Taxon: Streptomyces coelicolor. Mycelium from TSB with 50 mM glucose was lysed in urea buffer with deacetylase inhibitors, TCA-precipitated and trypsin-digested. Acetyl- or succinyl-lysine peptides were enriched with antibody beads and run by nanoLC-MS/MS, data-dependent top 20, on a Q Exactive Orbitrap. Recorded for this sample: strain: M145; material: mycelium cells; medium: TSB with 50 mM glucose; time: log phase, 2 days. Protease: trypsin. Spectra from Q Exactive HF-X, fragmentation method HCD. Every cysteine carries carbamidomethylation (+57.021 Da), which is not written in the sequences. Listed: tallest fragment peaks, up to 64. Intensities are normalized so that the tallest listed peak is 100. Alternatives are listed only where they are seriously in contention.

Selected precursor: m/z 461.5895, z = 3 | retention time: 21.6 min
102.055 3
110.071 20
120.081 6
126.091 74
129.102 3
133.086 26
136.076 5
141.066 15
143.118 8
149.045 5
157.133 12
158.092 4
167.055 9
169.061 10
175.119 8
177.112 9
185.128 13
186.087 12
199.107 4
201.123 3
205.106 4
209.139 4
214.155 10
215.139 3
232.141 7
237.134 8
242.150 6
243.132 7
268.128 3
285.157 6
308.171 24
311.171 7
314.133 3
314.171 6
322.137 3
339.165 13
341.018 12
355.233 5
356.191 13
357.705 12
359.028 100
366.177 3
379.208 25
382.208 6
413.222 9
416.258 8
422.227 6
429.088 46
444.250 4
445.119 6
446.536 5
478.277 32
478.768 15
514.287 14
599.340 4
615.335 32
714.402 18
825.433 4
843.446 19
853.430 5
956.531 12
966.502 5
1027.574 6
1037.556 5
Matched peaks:
175.119	y1
232.141	y2
379.208	y3
478.277	y4
615.335	y5
308.171	y5++
714.402	y6
357.705	y6++
843.446	y7
422.227	y7++
956.531	y8
478.768	y8++
1027.574	y9
514.287	y9++
599.340	y10++
186.087	b2
356.191	b3
825.433	y7-H2O
413.222	y7-H2O++
169.061	b2-NH3
339.165	b3-NH3
158.092	a2
157.133	internal AL-CO
185.128	internal AL
209.139	internal VH-CO
214.155	internal K[Acetyl]A-CO
215.139	internal LE-CO
237.134	internal VH
242.150	internal K[Acetyl]A
243.132	internal LE
285.157	internal NK[Acetyl]
314.171	internal ALE
355.233	internal K[Acetyl]AL
366.177	internal EVH
102.055	imm E
110.071	imm H
120.081	imm F
126.091	imm K(ac)-NH3
143.118	imm K(ac)
Proposed peptides:
1. ANK[Acetyl]ALEVHVFGR (99%)
Modifications: acetylation on K3
Elemental formula: C62H99N19O17
Calculated monoisotopic mass: 1381.7466 Da
Mass error: +0.0 ppm
Share of listed intensity explained: 62%
Backbone bonds with an ion: 10 of 11
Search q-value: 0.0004
Protein match: ferredoxin--NADP(+) reductase (SCO0681, Q9RK35)
Residues: 187-198
Organism: Streptomyces coelicolor
Observed mass: 1381.747 Da